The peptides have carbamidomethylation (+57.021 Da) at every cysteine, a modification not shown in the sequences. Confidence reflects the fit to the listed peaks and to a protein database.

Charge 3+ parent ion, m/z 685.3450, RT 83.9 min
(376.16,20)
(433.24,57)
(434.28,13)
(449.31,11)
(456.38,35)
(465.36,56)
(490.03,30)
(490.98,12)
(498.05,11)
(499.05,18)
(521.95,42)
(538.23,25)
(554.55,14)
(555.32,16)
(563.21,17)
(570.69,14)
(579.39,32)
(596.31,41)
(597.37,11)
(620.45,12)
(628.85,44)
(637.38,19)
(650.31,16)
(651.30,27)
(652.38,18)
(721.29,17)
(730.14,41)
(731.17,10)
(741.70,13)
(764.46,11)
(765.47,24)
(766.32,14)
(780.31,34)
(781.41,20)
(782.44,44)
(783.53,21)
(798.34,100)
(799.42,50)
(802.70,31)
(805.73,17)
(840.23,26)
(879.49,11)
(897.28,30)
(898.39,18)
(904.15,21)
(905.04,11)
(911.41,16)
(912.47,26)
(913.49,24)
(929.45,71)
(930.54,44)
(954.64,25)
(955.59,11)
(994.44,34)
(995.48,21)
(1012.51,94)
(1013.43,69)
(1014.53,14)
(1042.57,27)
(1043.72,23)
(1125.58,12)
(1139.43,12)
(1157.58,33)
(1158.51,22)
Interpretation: QALNQINFIDVDSYGQTK
Certainty: 99%
Calculated mass: 2053.0116 Da
Bond coverage: 10 of 17
Observed mass: 2053.013 Da
Fragment assignments:
(376.16,20) <y(3)>
(433.24,57) <y(4)>
(434.28,13) <y(4)+i>
(449.31,11) <y(8)²⁺>
(456.38,35) <?>
(465.36,56) <?>
(490.03,30) <?>
(490.98,12) <?>
(498.05,11) <?>
(499.05,18) <?>
(521.95,42) <b(9)²⁺>
(538.23,25) <b(5)-NH3>
(554.55,14) <?>
(555.32,16) <b(5)>
(563.21,17) <y(10)²⁺>
(570.69,14) <?>
(579.39,32) <b(10)²⁺>
(596.31,41) <y(5)>
(597.37,11) <y(5)+i>
(620.45,12) <?>
(628.85,44) <b(11)²⁺>
(637.38,19) <?>
(650.31,16) <b(6)-H2O>
(651.30,27) <b(6)-NH3>
(652.38,18) <?>
(721.29,17) <?>
(730.14,41) <b(13)²⁺>
(731.17,10) <?>
(741.70,13) <?>
(764.46,11) <?>
(765.47,24) <?>
(766.32,14) <?>
(780.31,34) <?>
(781.41,20) <?>
(782.44,44) <b(7)>
(783.53,21) <b(7)+i>
(798.34,100) <y(7)>
(799.42,50) <y(7)+i>
(802.70,31) <?>
(805.73,17) <?>
(840.23,26) <b(15)²⁺>
(879.49,11) <?>
(897.28,30) <y(8)>
(898.39,18) <y(8)+i>
(904.15,21) <b(16)²⁺>
(905.04,11) <?>
(911.41,16) <?>
(912.47,26) <b(8)-NH3>
(913.49,24) <?>
(929.45,71) <b(8)>
(930.54,44) <b(8)+i>
(954.64,25) <b(17)²⁺ or y(17)-H2O²⁺>
(955.59,11) <?>
(994.44,34) <?>
(995.48,21) <?>
(1012.51,94) <y(9)>
(1013.43,69) <y(9)+i>
(1014.53,14) <?>
(1042.57,27) <b(9)>
(1043.72,23) <?>
(1125.58,12) <y(10)>
(1139.43,12) <?>
(1157.58,33) <b(10)>
(1158.51,22) <b(10)+i>

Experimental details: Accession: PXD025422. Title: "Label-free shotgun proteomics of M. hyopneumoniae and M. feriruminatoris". Organisms in this study: Mesomycoplasma hyopneumoniae 232 and Mycoplasma feriruminatoris. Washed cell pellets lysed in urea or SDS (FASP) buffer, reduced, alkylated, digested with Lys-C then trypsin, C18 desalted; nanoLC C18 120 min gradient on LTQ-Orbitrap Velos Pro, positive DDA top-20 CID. Experimental condition: strain: 232; material: cells; medium: Hayflick medium without glucose with 0.5% sodium pyruvate; time: 48 h growth. Protein cleavage by trypsin. How were the spectra acquired? On LTQ Orbitrap Velos, using CID. Expect fragment mass errors of up to 0.5 m/z.